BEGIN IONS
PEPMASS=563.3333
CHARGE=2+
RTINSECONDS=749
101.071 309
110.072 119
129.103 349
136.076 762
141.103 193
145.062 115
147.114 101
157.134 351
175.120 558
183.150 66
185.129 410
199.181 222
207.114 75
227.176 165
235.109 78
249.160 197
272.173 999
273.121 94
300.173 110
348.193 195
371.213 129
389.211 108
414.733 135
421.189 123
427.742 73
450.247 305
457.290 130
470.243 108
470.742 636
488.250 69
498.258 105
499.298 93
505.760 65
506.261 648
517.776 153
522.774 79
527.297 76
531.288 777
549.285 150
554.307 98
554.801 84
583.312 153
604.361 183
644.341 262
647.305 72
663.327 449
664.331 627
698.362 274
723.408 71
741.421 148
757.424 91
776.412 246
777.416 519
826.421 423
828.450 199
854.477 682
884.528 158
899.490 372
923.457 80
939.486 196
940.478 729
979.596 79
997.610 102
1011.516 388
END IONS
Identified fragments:
y1+ +K: 147.114
y4+ +GRP: 457.290
y5+ +F: 604.361
y6+ +H: 741.421
y6++: 371.213
y7+ +S: 828.450
y7++: 414.733
y8+ +A: 899.490
y8++: 450.247
b2+ +IL: 227.176
y1-H2O+: 129.103
a2+: 199.181
Imm-H: 110.072
Ranking:
1. ILASHFGRPK, probability 0.90
Mods: none
Bonds covered: 6 of 9
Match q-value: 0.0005
Organism: Acididesulfobacillus acetoxydans
Measured neutral mass: 1124.652 Da
Residues the ladder does not order: G7-P9

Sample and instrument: The sample analysed here came from Acididesulfobacillus acetoxydans. Sample details: strain: DSM 29876; material: cells; medium: anoxic basal medium with glycerol and yeast extract; time: mid-exponential phase; treatment: sulfate as electron acceptor (20 mM sulfate). Peptides were produced with trypsin as the protease. These are HCD spectra acquired on Orbitrap Exploris 480.